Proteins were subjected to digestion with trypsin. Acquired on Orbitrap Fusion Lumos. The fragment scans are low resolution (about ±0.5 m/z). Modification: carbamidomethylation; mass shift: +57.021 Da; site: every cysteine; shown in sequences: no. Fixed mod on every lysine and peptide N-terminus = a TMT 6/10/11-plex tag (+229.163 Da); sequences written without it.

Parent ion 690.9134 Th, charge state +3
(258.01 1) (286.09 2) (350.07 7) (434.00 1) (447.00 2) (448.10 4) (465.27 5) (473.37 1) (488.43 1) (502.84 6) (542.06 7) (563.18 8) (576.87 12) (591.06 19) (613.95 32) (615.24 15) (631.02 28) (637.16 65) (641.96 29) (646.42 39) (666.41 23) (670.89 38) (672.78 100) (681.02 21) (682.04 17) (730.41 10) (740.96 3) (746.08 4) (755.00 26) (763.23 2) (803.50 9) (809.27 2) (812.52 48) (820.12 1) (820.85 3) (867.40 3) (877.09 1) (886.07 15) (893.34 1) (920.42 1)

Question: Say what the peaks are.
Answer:
448.10 y3
563.18 y4
670.89 y10²⁺
615.24 b4
730.41 b5
867.40 b6
502.84 b7²⁺
755.00 b11²⁺
812.52 b12²⁺
542.06 b12³⁺
886.07 b13²⁺
591.06 b13³⁺
350.07 y3-H3PO4
465.27 y4-H3PO4
746.08 b11-H2O²⁺
803.50 b12-H2O²⁺
613.95 b14-H3PO4³⁺

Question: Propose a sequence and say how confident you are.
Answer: VNGDDHHEEDMDM[Oxidation]S[Phospho]D (confident)

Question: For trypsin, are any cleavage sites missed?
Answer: Missed cleavages: none.

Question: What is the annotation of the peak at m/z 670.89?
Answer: m/z 670.89 is identified as y10²⁺, representing the last 10 residues (HHEEDMDMSD), charge 2+.

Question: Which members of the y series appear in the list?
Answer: y3, y4 and y10.